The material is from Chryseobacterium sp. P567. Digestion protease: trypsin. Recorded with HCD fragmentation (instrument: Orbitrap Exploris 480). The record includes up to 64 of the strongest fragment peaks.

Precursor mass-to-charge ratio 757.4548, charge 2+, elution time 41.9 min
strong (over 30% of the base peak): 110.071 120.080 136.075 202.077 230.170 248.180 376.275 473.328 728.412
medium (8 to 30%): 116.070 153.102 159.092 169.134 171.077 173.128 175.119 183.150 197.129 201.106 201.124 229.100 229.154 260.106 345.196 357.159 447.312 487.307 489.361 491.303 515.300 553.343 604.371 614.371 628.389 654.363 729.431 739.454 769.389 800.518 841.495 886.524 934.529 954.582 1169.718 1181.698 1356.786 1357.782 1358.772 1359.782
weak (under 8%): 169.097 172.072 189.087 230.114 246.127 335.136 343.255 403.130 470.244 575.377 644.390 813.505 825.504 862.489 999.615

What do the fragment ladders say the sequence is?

Neutral mass 1512.895 Da (precursor m/z 757.4548, 2+).

y ions in order from the C-terminus, measured from water plus a proton (19.018):
y1 376.275: +357.257 = K(+229.16)
y2 489.361: +113.086 = L/I
y4 739.454: +250.093 = a mass that would fit S + Y
y5 886.524: +147.070 = F
y6 999.615: +113.091 = L/I
y8 1169.718: +170.103 = a mass that would fit A + V, or G + L/I
Intact peptide (MH+) less the final y ion: 344.18 = D with the terminal +229.16

The b ions, taken from the N-terminus, build up from a proton (1.007):
b1 345.196: +344.189 = D with the terminal +229.16
b3 515.300: +170.104 = a mass that would fit A + V, or G + L/I
b4 628.389: +113.089 = L/I
b6 862.489: +234.100 = a mass that would fit A + Y, or F + S, or H + P
From the last b ion to the whole peptide (MH+ - H2O): 633.40 = a gap (residues unknown)

The complement of y 739.454 lies 87.03 from b 862.489: S
The complement of y 489.361 lies 163.06 from b 862.489: Y

From these steps alone: [+229.1629]-D[170.104 Da]LFSYLK[+229.1629]. Leu and Ile weigh the same, so both are written L.

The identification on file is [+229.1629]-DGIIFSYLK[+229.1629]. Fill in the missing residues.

GI weighs 170.106, for the gap of 170.104.
Its calculated mass is 1512.896 Da, and the precursor gives 1512.895.

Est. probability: 0.99
What each peak is: 230.170 -> whole tag, 376.275 -> y(1), 136.075 -> Y immonium, 120.080 -> F immonium, 345.196 -> b(1), 487.307 -> a(3), 515.300 -> b(3), 886.524 -> y(5), 491.303 -> y(6)-H2O++, 739.454 -> y(4), 489.361 -> y(2), 628.389 -> b(4), 1169.718 -> y(8), 999.615 -> y(6), 862.489 -> b(6)